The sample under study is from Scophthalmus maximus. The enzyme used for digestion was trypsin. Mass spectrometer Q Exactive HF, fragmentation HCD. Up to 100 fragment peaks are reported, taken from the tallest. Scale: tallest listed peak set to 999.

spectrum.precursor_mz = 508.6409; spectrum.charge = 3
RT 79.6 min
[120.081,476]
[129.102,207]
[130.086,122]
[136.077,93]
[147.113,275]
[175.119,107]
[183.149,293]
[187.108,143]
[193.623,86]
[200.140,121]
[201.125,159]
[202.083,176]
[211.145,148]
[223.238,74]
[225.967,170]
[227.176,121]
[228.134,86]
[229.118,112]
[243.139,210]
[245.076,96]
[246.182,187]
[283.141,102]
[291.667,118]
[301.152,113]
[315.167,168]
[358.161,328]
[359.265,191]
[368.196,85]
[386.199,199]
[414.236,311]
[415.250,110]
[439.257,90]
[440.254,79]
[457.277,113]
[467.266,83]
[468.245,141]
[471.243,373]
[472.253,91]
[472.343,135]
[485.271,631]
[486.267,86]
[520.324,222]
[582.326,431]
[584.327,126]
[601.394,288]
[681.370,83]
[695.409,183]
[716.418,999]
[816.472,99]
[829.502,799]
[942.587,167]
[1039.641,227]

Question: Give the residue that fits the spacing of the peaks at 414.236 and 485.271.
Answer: The step is 71.035; alanine (A) has residue mass 71.037 and matches it.

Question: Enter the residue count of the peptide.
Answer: 14 residues long.

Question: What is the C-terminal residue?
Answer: Lysine, K.

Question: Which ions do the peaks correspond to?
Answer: y1-H2O (129.102), y1-NH3 (130.086), y1 (147.113), internal-PI-CO (183.149), b2 (187.108), internal-NI-CO (200.140), internal-LD-CO (201.125), internal-SN (202.083), internal-PI (211.145), internal-IL (227.176), internal-NI (228.134), internal-LD (229.118), internal-DE (245.076), y2 (246.182), b3-H2O (283.141), b3 (301.152), internal-SNI (315.167), internal-LDE (358.161), y3 (359.265), b4 (414.236), y7++ (415.250), internal-PILD (439.257), a5 (457.277), b5-H2O (467.266), b5-NH3 (468.245), internal-ILDE (471.243), b5 (485.271), y9++ (520.324), b6 (582.326), y5 (601.394), b7 (695.409), y6 (716.418), y7 (829.502), y8 (942.587), y9 (1039.641)

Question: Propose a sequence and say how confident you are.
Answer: VSNIAPILDELLVK (very strong, 99%)

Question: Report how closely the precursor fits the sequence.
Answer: Theory gives m/z 508.6396; the error is then +2.5 ppm.

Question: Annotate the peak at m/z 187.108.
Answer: m/z 187.108 is identified as b2, representing the first 2 residues (VS), charge 1+.

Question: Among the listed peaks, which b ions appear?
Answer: b2, b3, b4, b5, b6 and b7.